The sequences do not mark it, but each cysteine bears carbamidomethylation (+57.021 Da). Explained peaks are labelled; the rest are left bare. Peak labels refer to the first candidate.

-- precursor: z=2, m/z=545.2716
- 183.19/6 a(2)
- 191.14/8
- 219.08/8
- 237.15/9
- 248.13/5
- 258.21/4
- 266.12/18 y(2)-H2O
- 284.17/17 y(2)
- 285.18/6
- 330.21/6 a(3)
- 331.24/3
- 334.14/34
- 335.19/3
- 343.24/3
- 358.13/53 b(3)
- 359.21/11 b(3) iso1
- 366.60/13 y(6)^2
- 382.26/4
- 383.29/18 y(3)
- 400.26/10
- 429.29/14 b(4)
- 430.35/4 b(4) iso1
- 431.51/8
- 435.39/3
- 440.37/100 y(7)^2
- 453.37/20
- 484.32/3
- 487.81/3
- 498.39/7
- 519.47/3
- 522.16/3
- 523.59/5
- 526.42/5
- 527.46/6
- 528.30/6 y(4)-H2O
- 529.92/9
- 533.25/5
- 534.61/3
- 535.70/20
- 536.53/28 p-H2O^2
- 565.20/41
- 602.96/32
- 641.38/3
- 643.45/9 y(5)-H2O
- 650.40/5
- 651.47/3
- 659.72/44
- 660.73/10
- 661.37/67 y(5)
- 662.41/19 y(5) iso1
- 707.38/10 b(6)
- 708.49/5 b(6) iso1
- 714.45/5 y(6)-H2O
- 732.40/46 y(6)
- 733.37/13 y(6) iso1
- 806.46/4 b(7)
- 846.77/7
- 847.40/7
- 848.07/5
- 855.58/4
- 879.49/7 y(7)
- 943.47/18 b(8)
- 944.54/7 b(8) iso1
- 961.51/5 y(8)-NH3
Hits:
1. (pyro)-QVFADYVHK	very strong, 99%
Formula: C52H72N12O14 | Matched intensity: 58% | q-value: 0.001 | From protein: Kinteoplast poly(A) polymerase complex 1 subunit (Tb11.01.7510, Q381K1) | Location: 198-206 | Protein's organism: Trypanosoma brucei | Measured neutral mass: 1088.529 Da | Order taken from the database: Q1-V2, D5-Y6

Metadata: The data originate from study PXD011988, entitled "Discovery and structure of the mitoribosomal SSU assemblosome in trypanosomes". The sample derives from Trypanosoma brucei brucei TREU927. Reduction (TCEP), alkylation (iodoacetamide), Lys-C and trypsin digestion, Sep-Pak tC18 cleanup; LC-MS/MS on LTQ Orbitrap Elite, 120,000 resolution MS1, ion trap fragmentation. Conditions of this sample: strain: TREU927; material: affinity-purified mitoribosomal small subunit assembly intermediate. The proteins had been digested by trypsin. Instrument: LTQ Orbitrap Elite. The fragment scans are low resolution (about ±0.5 m/z).